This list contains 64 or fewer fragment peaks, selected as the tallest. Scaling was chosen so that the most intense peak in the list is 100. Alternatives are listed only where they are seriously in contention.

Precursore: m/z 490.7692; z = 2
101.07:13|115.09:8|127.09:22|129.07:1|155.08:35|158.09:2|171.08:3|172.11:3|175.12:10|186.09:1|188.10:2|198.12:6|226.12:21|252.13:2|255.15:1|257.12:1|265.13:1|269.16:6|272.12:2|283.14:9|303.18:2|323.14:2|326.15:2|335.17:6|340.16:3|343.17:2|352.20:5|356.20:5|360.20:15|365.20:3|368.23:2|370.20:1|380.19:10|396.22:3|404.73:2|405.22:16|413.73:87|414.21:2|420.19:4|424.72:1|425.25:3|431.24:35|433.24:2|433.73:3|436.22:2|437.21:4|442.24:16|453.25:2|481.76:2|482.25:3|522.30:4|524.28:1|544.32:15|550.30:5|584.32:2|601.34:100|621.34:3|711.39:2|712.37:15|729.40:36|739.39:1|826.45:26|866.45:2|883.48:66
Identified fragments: 175.12 = y_1, 303.18 = y_2, 360.20 = y_3, 431.24 = y_4, 544.32 = y_5, 601.34 = y_6, 729.40 = y_7, 365.20 = y_7^2, 826.45 = y_8, 413.73 = y_8^2, 883.48 = y_9, 442.24 = y_9^2, 155.08 = b_2, 252.13 = b_3, 380.19 = b_4, 437.21 = b_5, 550.30 = b_6, 621.34 = b_7, 158.09 = y_1-NH3, 343.17 = y_3-NH3, 414.21 = y_4-NH3, 584.32 = y_6-NH3, 712.37 = y_7-NH3, 405.22 = y_8-NH3^2, 866.45 = y_9-NH3, 433.73 = y_9-NH3^2, 420.19 = b_5-NH3, 127.09 = a_2, 352.20 = a_4, 522.30 = a_6, 481.76 = precursor-H2O^2, 482.25 = precursor-NH3^2, 129.07 = internal AG, 186.09 = internal QG, 198.12 = internal PQ-CO, 226.12 = internal PQ, 257.12 = internal AGQ, 283.14 = internal GPQ, 340.16 = internal GPQG, 396.22 = internal PQGI, 524.28 = internal PQGIAG, 101.07 = imm(Q)
Peptide: PGPQGIAGQR (weak) or PGPQGLAGQR (weak)
Leucine and isoleucine cannot be told apart here.

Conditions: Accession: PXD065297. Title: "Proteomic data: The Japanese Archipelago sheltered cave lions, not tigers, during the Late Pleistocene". Conditions of this sample: organism: Panthera tigris; material: bone; setting: modern museum specimen; extract: ammonium bicarbonate extraction, trypsin digestion. Proteolytic enzyme: trypsin. Spectra were recorded on Orbitrap Exploris 480 using HCD fragmentation.